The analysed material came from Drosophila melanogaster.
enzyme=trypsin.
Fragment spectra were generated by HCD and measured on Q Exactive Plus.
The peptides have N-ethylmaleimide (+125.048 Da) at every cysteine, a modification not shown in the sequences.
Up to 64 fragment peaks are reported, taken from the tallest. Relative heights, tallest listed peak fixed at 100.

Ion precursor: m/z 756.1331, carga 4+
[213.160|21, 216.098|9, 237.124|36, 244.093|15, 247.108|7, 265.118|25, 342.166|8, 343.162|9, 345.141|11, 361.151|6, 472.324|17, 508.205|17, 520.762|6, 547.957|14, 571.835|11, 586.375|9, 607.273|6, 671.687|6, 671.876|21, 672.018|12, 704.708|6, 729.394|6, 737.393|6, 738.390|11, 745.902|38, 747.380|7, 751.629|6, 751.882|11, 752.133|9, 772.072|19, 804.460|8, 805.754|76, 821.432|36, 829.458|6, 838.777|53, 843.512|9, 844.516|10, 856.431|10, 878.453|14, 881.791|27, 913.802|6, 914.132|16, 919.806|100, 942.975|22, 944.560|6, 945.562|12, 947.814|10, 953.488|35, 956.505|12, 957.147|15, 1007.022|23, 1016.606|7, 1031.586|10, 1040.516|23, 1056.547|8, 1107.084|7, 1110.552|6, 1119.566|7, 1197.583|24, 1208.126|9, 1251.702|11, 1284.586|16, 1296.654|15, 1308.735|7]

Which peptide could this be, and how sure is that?
1. YTNEVTTTVKENPSDAENRITADLALR, 0.99

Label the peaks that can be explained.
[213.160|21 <?>, 216.098|9 <internal TN>, 237.124|36 <a2>, 244.093|15 <internal NE>, 247.108|7 <b2-H2O>, 265.118|25 <b2>, 342.166|8 <?>, 343.162|9 <internal NEV>, 345.141|11 <internal TNE>, 361.151|6 <b3-H2O>, 472.324|17 <y4>, 508.205|17 <b4>, 520.762|6 <?>, 547.957|14 <y15+++>, 571.835|11 <y10++>, 586.375|9 <?>, 607.273|6 <b5>, 671.687|6 <y18+++>, 671.876|21 <y12++>, 672.018|12 <y18+++ M+1>, 704.708|6 <y19+++>, 729.394|6 <y13++>, 737.393|6 <?>, 738.390|11 <y20+++>, 745.902|38 <?>, 747.380|7 <?>, 751.629|6 <precursor-H2O++++>, 751.882|11 <precursor-NH3++++>, 752.133|9 <precursor-NH3++++ M+1>, 772.072|19 <y21+++>, 804.460|8 <?>, 805.754|76 <y22+++>, 821.432|36 <y15++>, 829.458|6 <?>, 838.777|53 <y23+++>, 843.512|9 <?>, 844.516|10 <?>, 856.431|10 <?>, 878.453|14 <y16++>, 881.791|27 <y24+++>, 913.802|6 <?>, 914.132|16 <?>, 919.806|100 <y25+++>, 942.975|22 <y17++>, 944.560|6 <?>, 945.562|12 <?>, 947.814|10 <?>, 953.488|35 <y26+++>, 956.505|12 <?>, 957.147|15 <?>, 1007.022|23 <y18++>, 1016.606|7 <?>, 1031.586|10 <?>, 1040.516|23 <?>, 1056.547|8 <y19++>, 1107.084|7 <y20++>, 1110.552|6 <?>, 1119.566|7 <b10-H2O>, 1197.583|24 <?>, 1208.126|9 <y22++>, 1251.702|11 <?>, 1284.586|16 <?>, 1296.654|15 <?>, 1308.735|7 <?>]

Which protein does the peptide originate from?
Cytoplasmic FMR1-interacting protein (Cyfip, Q9VF87), residues 365 to 391 (not unique: other genes encoding it, 1).

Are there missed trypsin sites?
Missed after K10 and R19; count 2.

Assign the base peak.
Peak at m/z 919.806, assigned y25+++: the last 25 residues (NEVTTTVKENPSDAENRITADLALR), charge 3+.

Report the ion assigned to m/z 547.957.
The ion observed at m/z 547.957 is y15+++. It represents the last 15 residues (PSDAENRITADLALR), charge 3+.